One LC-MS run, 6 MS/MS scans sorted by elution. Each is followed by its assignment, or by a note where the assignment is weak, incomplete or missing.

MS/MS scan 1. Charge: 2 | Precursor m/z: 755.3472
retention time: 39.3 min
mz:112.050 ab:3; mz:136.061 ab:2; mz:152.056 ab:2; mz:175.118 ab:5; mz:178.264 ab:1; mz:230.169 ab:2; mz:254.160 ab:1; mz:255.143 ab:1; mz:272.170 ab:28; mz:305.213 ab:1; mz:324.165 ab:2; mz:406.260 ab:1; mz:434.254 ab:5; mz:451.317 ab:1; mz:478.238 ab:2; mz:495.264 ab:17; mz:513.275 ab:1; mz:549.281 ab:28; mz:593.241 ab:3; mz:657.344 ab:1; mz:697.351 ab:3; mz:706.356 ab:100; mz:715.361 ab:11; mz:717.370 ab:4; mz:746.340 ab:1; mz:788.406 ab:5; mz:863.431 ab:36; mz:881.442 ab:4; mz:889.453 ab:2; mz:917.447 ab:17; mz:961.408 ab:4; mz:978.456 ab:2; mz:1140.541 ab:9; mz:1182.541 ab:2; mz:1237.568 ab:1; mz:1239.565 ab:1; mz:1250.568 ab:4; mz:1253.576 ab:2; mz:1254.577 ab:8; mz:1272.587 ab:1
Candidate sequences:
* [TMTpro]-EDPAAEPGS[Phospho]PR: 0.98
Calculated monoisotopic mass: 1508.6833 Da
Bonds covered: 7 of 10
Residues whose order the peaks leave open: P3-A4, P7-S9
Fragment assignments: y1 = 175.118, y2-H2O = 254.160, y2-NH3 = 255.143, y2 = 272.170, tag ion = 305.213, a1 = 406.260, b1 = 434.254, y5-H3PO4 = 495.264, b2 = 549.281, y5 = 593.241, p-H3PO4(2+) = 706.356, b4 = 717.370, p-H2O(2+) = 746.340, b5 = 788.406, y9-H3PO4 = 863.431, a6 = 889.453, b6 = 917.447, y9 = 961.408, y10-H3PO4 = 978.456, b9-H3PO4 = 1140.541

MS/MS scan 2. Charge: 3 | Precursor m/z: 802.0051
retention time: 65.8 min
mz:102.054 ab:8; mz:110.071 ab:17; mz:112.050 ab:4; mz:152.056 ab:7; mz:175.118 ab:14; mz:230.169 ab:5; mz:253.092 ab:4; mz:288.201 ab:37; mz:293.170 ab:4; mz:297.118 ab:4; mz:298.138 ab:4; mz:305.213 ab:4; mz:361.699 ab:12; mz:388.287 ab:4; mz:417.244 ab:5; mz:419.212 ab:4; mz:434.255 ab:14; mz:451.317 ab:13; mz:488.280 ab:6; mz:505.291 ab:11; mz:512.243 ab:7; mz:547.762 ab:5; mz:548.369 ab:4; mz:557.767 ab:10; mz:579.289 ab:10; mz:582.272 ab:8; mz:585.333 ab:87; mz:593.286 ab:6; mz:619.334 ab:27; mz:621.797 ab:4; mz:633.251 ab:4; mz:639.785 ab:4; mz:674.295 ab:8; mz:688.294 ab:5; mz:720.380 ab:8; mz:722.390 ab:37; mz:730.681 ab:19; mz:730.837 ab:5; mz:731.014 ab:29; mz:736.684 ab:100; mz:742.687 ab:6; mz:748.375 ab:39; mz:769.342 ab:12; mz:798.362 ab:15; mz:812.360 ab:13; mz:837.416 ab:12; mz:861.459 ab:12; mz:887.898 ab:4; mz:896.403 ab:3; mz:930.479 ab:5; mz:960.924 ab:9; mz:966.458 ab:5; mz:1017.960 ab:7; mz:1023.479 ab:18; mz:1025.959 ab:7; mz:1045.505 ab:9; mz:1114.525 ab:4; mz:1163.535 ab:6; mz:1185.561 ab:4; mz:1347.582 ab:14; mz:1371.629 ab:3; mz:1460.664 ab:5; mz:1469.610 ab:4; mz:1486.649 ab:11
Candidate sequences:
* [TMTpro]-EANELS[Phospho]DS[Phospho]AGEDHPAELR: 0.99
Calculated monoisotopic mass: 2402.9953 Da
Bonds covered: 15 of 17
Residues whose order the peaks leave open: S6-S8
Fragment assignments: Imm-E = 102.054, Imm-H = 110.071, y1 = 175.118, internal DH = 253.092, y2 = 288.201, y5(2+) = 293.170, internal PAE = 298.138, tag ion = 305.213, y6(2+) = 361.699, y3 = 417.244, y7(2+) = 419.212, b1 = 434.255, y4 = 488.280, b2 = 505.291, y9(2+) = 512.243, y10(2+) = 547.762, y11-H3PO4(2+) = 582.272, y5 = 585.333, b3 = 619.334, y12-H3PO4(2+) = 639.785, a4 = 720.380, y6 = 722.390, b4 = 748.375, p-H3PO4(3+) = 769.342, y7 = 837.416, b5 = 861.459, b6-H3PO4 = 930.479, y8 = 966.458, y9 = 1023.479, b7-H3PO4 = 1045.505, y11-H3PO4 = 1163.535, b11-H3PO4 = 1469.610

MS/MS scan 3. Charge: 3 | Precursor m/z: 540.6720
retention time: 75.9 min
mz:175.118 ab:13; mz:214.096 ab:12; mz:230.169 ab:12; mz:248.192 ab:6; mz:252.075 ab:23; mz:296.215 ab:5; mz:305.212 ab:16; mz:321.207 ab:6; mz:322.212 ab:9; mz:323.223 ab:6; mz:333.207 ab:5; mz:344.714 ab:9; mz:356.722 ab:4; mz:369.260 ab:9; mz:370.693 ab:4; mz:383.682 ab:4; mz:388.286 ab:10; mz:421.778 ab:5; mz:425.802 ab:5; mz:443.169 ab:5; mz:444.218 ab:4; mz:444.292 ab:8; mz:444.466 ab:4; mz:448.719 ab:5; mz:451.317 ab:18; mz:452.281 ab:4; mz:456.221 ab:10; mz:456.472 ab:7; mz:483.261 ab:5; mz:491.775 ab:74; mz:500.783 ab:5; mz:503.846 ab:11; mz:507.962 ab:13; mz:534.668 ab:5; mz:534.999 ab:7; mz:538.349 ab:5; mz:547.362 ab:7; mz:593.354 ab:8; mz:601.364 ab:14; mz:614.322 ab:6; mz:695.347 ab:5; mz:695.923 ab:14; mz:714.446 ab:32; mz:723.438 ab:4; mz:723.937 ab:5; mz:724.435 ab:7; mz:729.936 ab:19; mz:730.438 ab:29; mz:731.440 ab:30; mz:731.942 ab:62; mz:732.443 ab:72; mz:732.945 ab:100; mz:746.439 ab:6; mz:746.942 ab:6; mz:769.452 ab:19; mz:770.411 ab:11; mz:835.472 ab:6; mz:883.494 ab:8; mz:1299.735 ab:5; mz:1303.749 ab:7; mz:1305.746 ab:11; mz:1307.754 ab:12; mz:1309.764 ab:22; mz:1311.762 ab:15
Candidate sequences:
* [TMTpro]-K[TMTpro]LGVSVSPS[Dehydrated]R: 0.15
* [TMTpro]-K[TMTpro]LGVSVS[Dehydrated]PSR: 0.15
Fragment assignments, assuming the first: y1 = 175.118, tag ion = 305.212, b1(2+) = 369.260, b2(2+) = 425.802, b4(2+) = 503.846, p-H2O(3+) = 534.668, p-NH3(3+) = 534.999, b5(2+) = 547.362, y6 = 614.322, b9-H2O(2+) = 714.446, y8 = 770.411, y9 = 883.494

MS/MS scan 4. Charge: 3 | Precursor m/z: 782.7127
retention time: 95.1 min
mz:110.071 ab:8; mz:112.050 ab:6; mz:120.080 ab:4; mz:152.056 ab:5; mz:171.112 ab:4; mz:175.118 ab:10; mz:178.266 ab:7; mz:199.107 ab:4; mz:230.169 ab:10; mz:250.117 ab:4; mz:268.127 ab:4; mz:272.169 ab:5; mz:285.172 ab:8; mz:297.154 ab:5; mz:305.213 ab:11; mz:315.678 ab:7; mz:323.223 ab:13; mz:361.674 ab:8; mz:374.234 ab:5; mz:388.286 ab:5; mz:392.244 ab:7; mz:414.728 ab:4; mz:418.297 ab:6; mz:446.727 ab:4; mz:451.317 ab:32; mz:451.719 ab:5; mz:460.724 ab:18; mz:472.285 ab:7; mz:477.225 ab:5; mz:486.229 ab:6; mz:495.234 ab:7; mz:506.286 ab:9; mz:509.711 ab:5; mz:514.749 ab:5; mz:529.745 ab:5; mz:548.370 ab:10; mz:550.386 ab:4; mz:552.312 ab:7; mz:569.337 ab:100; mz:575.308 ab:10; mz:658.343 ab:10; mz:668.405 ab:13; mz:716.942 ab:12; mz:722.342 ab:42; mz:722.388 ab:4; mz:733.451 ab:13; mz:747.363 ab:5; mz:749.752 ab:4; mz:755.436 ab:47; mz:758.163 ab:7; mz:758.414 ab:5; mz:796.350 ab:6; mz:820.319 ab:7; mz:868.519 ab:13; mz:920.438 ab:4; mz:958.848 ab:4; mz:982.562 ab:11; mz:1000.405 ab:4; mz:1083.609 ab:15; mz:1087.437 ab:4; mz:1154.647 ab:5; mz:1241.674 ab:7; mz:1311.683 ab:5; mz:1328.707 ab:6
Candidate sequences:
* [TMTpro]-SNS[Phospho]M[Oxidation]PTSSATNLSVPPSLR: 0.98
Calculated monoisotopic mass: 2345.1259 Da
Bonds covered: 14 of 18
Residues whose order the peaks leave open: S3-M4, P5-T6, P16-L18
Fragment assignments: internal PT-CO = 171.112, y1 = 175.118, internal PT = 199.107, y5(2+) = 285.172, tag ion = 305.213, b1 = 392.244, y4 = 472.285, b2 = 506.286, y5-NH3 = 552.312, y5 = 569.337, b3-H3PO4 = 575.308, y6 = 668.405, b4-H3PO4 = 722.342, y7 = 755.436, b4 = 820.319, y8 = 868.519, b6-H3PO4 = 920.438, y9 = 982.562, b6-H2O = 1000.405, y10 = 1083.609, b7-H2O = 1087.437, y11 = 1154.647, y12 = 1241.674, y13-NH3 = 1311.683, y13 = 1328.707

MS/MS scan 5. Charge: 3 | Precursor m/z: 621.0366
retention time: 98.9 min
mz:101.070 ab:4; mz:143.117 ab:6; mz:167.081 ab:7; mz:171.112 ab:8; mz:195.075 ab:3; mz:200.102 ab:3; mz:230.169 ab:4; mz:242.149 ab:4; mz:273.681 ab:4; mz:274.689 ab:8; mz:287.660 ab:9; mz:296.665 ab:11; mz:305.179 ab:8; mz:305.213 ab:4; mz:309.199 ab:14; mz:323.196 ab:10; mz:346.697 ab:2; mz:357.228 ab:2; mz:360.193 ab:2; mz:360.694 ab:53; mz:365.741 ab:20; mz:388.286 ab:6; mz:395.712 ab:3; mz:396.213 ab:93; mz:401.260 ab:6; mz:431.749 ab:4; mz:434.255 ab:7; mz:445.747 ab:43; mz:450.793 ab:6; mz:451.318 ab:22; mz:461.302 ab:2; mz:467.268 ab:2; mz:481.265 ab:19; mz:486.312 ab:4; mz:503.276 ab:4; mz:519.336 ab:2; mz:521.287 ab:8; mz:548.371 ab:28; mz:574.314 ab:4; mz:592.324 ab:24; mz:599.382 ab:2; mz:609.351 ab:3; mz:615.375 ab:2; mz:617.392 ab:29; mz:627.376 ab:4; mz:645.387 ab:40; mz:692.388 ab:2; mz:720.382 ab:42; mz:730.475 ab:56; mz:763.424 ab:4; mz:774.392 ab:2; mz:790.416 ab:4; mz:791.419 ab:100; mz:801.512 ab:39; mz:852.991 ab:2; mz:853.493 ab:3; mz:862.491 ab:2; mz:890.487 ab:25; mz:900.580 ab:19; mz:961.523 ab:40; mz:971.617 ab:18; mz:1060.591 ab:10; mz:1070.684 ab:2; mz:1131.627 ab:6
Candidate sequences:
* [TMTpro]-ESAQAVAVALS[Dehydrated]PK[TMTpro]: 0.90
Calculated monoisotopic mass: 1860.0966 Da
Bonds covered: 12 of 12
Residues whose order the peaks leave open: none
Fragment assignments: Imm-Q = 101.070, internal AV-CO = 143.117, internal S[Dehydrated]P = 167.081, internal AV = 171.112, internal AQ = 200.102, internal AVA = 242.149, y2(2+) = 274.689, tag ion = 305.213, y3(2+) = 309.199, y4-NH3(2+) = 357.228, y4(2+) = 365.741, y5(2+) = 401.260, b1 = 434.255, y6(2+) = 450.793, y1 = 451.318, y7(2+) = 486.312, b2-H2O = 503.276, b2 = 521.287, y2 = 548.371, b3-H2O = 574.314, b3 = 592.324, y3-H2O = 599.382, y3 = 617.392, a4 = 692.388, b4 = 720.382, y4 = 730.475, a5 = 763.424, b5-NH3 = 774.392, b5 = 791.419, y5 = 801.512, a6 = 862.491, b6 = 890.487, y6 = 900.580, b7 = 961.523, y7 = 971.617, b8 = 1060.591, y8 = 1070.684, b9 = 1131.627

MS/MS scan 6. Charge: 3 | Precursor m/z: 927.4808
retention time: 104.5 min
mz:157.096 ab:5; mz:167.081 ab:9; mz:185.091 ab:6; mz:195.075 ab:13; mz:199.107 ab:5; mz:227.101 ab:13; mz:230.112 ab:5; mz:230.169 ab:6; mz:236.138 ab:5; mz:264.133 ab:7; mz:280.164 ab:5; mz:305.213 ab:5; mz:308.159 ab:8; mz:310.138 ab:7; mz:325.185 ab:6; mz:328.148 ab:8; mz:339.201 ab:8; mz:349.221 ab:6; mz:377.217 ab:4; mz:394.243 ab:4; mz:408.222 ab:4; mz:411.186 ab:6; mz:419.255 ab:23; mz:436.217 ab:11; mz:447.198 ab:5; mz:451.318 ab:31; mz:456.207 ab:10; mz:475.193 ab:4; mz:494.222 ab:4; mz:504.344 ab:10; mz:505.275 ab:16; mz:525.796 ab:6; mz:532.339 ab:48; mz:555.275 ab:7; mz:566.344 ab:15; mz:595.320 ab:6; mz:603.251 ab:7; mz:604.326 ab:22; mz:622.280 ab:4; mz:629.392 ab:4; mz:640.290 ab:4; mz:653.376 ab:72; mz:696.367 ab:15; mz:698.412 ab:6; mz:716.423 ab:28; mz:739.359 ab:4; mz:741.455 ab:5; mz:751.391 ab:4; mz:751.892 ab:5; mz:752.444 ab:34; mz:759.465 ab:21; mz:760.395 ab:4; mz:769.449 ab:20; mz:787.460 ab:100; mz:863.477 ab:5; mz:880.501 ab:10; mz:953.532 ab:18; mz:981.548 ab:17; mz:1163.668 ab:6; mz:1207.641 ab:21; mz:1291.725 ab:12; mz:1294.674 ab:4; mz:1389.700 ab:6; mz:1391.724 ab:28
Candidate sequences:
* [TMTpro]-NLPSAPS[Phospho]PLQPSPETQVSDK[TMTpro]: 0.98
Calculated monoisotopic mass: 2779.4290 Da
Bonds covered: 15 of 19
Residues whose order the peaks leave open: P6-L9, P13-E14
Fragment assignments: internal PS-CO = 157.096, internal PS-H2O = 167.081, internal PS = 185.091, internal PE-CO = 199.107, internal PE = 227.101, internal TQ = 230.112, tag ion = 305.213, internal PET-H2O = 310.138, internal PET = 328.148, internal PLQ = 339.201, internal PSPE = 411.186, b1 = 419.255, y1 = 451.318, internal PETQ = 456.207, internal PS[Phospho]PL = 475.193, a2 = 504.344, b2 = 532.339, internal PETQV = 555.275, y2 = 566.344, y8-H2O(2+) = 595.320, internal PS[Phospho]PLQ = 603.251, y8(2+) = 604.326, b3 = 629.392, internal PSPETQ = 640.290, y3 = 653.376, y10(2+) = 696.367, b4-H2O = 698.412, b4 = 716.423, y11-H2O(2+) = 751.391, y11-H2O(2+) 13C = 751.892, y4 = 752.444, a5 = 759.465, y11(2+) = 760.395, b5-H2O = 769.449, b5 = 787.460, y5-NH3 = 863.477, y5 = 880.501, b7-H3PO4 = 953.532, y6 = 981.548, b9-H3PO4 = 1163.668, y8 = 1207.641, b10-H3PO4 = 1291.725, y9 = 1294.674, b10 = 1389.700, y10 = 1391.724

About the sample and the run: Sample conditions: fraction: 1. The protease here was trypsin. Peptide fragmentation: HCD.